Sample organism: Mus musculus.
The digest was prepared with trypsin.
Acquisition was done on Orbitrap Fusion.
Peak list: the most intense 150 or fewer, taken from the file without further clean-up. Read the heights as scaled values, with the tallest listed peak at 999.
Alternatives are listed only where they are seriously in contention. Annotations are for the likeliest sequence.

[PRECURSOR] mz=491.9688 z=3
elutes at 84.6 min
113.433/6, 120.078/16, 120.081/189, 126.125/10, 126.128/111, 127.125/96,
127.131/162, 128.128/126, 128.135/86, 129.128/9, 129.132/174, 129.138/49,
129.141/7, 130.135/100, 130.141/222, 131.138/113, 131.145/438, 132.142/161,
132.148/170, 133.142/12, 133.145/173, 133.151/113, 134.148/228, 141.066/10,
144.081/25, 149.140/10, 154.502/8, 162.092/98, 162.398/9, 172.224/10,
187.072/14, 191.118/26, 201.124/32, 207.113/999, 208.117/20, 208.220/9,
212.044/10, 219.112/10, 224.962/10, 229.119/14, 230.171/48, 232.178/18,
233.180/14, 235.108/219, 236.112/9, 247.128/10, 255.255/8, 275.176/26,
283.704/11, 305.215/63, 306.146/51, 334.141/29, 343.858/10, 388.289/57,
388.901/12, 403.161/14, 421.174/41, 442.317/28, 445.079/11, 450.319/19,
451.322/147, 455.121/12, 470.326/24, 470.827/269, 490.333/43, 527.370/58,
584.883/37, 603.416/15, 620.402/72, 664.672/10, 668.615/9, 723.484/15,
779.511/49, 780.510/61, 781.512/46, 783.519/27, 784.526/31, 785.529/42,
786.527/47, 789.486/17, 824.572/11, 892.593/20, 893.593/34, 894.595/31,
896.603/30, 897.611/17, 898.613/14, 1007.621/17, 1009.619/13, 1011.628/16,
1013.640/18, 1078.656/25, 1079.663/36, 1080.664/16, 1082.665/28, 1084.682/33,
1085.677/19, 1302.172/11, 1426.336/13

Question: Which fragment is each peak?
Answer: 120.081 imm. F, 126.125 reporter ion, 126.128 reporter ion, 127.125 reporter ion, 127.131 reporter ion, 128.128 reporter ion, 128.135 reporter ion, 129.128 reporter ion, 129.132 reporter ion, 129.138 reporter ion, 129.141 reporter ion, 130.135 reporter ion, 130.141 reporter ion, 131.138 reporter ion, 131.145 reporter ion, 132.142 reporter ion, 132.148 reporter ion, 133.142 reporter ion, 133.145 reporter ion, 133.151 reporter ion, 134.148 reporter ion, 187.072 internal AD, 191.118 internal FA-CO, 201.124 internal DI-CO, 207.113 a2, 208.117 a2 isotope, 219.112 internal FA, 229.119 internal DI, 235.108 b2, 236.112 b2 isotope, 305.215 cleaved tag, 306.146 b3, 334.141 internal FAD, 403.161 b4-H2O, 421.174 b4, 442.317 y2++, 451.322 y1, 470.827 y3++, 490.333 internal GK(tmtpro), 527.370 y4++, 584.883 y5++, 603.416 internal IGK(tmtpro), 620.402 y6++

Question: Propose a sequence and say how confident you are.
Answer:
1) SFADIGK(tmtpro)K(tmtpro) (firm)